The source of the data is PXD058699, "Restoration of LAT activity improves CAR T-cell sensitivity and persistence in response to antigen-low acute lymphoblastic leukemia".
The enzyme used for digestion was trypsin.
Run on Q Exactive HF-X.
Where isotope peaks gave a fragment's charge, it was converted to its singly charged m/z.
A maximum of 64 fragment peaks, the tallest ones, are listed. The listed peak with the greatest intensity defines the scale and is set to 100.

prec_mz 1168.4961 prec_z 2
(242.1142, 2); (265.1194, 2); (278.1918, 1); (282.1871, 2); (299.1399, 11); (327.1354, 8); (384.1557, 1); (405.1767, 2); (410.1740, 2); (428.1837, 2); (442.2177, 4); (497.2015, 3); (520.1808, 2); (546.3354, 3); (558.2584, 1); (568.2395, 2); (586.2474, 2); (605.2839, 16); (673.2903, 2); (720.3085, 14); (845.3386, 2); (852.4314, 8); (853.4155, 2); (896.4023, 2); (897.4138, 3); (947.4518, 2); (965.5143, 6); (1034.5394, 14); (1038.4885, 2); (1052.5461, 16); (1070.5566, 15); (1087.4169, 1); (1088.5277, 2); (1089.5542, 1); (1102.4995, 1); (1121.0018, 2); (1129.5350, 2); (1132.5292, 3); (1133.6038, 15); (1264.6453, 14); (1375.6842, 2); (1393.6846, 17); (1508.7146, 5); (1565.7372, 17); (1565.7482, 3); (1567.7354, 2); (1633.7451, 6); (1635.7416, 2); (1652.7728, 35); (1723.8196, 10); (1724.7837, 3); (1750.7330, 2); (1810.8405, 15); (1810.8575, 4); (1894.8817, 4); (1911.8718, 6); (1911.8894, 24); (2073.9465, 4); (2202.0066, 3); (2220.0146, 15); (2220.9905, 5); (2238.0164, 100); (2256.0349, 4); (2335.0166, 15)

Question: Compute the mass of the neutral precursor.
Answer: Mass (neutral) 2334.978 Da, computed as (m/z − 1.00728) × 2.

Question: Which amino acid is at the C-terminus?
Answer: Arginine (R)

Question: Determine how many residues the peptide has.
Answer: Number of residues: 19.

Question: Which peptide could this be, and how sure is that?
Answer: YYTSASGDEMVS[Phospho]LK[Label:2H(4)]DYC[Carbamidomethyl]TR[Label:13C(6)] (confidence 99%)

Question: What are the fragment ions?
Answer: 265.1194 is int(YT); 282.1871 is y(2); 299.1399 is a(2); 327.1354 is b(2); 410.1740 is b(3)-H2O; 428.1837 is b(3); 442.2177 is y(3); 497.2015 is b(4)-H2O; 558.2584 is a(5); 568.2395 is b(5)-H2O; 586.2474 is b(5); 605.2839 is y(4); 673.2903 is b(6); 720.3085 is y(5); 845.3386 is b(8); 852.4314 is y(6); 965.5143 is y(7); 1034.5394 is y(8)-H3PO4; 1087.4169 is b(10)-H2O; 1132.5292 is y(8); 1133.6038 is y(9)-H3PO4; 1264.6453 is y(10)-H3PO4; 1393.6846 is y(11)-H3PO4; 1508.7146 is y(12)-H3PO4; 1565.7372 is y(13)-H3PO4; 1633.7451 is b(15)-H3PO4; 1652.7728 is y(14)-H3PO4; 1723.8196 is y(15)-H3PO4; 1750.7330 is y(14); 1810.8405 is y(16)-H3PO4; 1911.8894 is y(17)-H3PO4

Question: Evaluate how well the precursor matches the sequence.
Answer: Theoretical m/z 1168.4964; mass error -0.3 ppm.

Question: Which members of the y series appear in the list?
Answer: y2, y3, y4, y5, y6, y7, y8 and y14.

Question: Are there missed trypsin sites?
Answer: None were missed.

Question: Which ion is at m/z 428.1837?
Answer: The signal at m/z 428.1837 corresponds to b(3), namely the first 3 residues (YYT), charge 1+.